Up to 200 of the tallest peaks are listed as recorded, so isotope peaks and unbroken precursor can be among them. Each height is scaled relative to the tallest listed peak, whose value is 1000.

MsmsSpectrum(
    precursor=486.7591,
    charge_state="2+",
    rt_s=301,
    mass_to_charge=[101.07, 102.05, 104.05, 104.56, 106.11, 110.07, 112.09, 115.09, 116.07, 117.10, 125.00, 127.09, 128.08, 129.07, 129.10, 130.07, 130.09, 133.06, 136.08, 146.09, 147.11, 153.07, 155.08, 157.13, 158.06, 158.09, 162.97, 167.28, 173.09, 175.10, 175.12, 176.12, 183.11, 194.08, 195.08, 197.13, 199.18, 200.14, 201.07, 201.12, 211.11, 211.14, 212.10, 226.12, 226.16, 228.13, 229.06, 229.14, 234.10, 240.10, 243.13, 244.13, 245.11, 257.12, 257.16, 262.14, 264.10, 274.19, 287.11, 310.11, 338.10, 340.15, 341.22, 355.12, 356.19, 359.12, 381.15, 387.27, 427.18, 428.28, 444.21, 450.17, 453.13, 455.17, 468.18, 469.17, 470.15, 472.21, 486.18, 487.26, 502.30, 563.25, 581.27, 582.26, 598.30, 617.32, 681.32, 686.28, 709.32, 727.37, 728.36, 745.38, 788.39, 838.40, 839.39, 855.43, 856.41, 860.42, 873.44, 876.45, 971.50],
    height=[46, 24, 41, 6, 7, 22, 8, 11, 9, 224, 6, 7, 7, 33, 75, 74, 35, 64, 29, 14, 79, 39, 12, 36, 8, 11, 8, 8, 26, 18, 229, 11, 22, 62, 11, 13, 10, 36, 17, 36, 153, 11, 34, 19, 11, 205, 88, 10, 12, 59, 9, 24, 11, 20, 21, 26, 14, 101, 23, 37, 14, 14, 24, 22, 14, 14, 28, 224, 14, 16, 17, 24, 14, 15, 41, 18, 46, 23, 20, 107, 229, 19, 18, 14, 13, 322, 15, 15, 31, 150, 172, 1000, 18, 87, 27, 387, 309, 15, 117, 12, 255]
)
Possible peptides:
- VQQDDLVR 0.99
Molecular formula: C40H69N13O15; Calculated monoisotopic mass: 971.5036 Da; Mass error: +0.0 ppm; Share of listed intensity explained: 61%; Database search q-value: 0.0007; Measured neutral mass: 971.504 Da; Order taken from the database: none
Assignments: 101.07 imm. Q | 112.09 imm. R-NH3 | 158.09 y1-NH3 | 175.12 y1 | 200.14 a2 | 211.11 b2-NH3 | 228.13 b2 | 229.14 b2 13C | 257.12 int QQ | 257.16 y2-NH3 | 274.19 y2 | 356.19 b3 | 359.12 int QDD | 387.27 y3 | 472.21 int QDDL | 502.30 y4 | 617.32 y5 | 681.32 b6-H2O | 727.37 y6-H2O | 728.36 y6-NH3 | 745.38 y6 | 855.43 y7-H2O | 856.41 y7-NH3 | 873.44 y7

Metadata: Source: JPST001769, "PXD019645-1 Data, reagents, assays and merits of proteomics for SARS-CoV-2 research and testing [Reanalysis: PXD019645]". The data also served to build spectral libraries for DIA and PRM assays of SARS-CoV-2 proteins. For digestion, trypsin was used. Spectra from Orbitrap Fusion Lumos.